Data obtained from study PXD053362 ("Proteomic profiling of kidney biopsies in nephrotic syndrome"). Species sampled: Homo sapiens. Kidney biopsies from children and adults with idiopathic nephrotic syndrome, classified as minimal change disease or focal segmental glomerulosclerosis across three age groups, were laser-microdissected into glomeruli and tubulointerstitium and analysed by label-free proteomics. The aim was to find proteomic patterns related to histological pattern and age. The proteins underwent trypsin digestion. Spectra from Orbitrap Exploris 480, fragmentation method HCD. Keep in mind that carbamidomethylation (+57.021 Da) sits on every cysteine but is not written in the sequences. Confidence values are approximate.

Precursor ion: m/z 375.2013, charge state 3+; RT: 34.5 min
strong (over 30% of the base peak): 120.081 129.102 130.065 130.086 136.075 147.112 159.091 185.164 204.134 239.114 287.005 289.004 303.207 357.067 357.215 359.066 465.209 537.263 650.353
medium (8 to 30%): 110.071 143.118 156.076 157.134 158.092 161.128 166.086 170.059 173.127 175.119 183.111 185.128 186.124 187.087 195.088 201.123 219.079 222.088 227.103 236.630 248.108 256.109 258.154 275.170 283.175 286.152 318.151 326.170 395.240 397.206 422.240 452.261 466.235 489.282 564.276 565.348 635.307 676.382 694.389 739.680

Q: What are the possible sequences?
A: THPEVAWVGK 99%

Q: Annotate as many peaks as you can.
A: 204.134 -> y2 | 159.091 -> W immonium | 239.114 -> b2 | 129.102 -> y1-H2O | 147.112 -> y1 | 465.209 -> b4 | 130.086 -> y1-NH3 | 110.071 -> H immonium | 489.282 -> y4 | 236.630 -> y4-NH3++ | 564.276 -> b5 | 635.307 -> b6 | 326.170 -> internal PEV | 186.124 -> y2-H2O | 397.206 -> internal PEVA

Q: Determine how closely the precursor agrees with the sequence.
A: The expected m/z is 375.2013, making the error -0.1 ppm.

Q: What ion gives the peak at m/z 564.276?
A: Assignment for m/z 564.276: b5, i.e. the first 5 residues (THPEV), charge 1+.

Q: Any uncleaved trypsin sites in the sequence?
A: None present.